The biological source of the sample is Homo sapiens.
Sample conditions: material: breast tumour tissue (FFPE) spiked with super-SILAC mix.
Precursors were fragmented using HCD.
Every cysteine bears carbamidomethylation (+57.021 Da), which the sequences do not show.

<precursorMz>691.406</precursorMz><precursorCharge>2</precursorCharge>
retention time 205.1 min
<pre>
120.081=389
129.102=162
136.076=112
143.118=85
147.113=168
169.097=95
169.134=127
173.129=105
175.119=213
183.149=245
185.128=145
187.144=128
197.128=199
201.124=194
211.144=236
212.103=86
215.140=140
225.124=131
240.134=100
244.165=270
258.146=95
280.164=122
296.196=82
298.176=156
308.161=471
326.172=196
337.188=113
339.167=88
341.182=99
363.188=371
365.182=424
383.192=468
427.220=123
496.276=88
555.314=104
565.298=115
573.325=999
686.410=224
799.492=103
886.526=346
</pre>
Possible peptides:
1. [-17.0265]-QLTGLSLLPLSEK	almost certain, 99%
Modifications: cyclisation to pyroglutamate on the N-terminus
Chemical formula: C63H108N14O20
Share of listed intensity explained: 74%
Backbone bonds with an ion: 9 of 12
Observed mass: 1380.797 Da
Residues the ladder does not order: Q1-L2, P9-L10, S11-E12
Fragment assignments:
y1 147.113
y3 363.188
y5 573.325
y6 686.410
y7 799.492
y8 886.526
b2 225.124
b3 326.172
b4 383.192
b5 496.276
y1-H2O 129.102
y2-H2O 258.146
y5-H2O 555.314
b3-H2O 308.161
b4-H2O 365.182
b6-H2O 565.298
a2 197.128
a3 298.176
internal LS-CO 173.129
internal LP-CO 183.149
internal LT-CO 187.144
internal LS 201.124
internal LP 211.144
internal LT 215.140
internal PLSE 427.220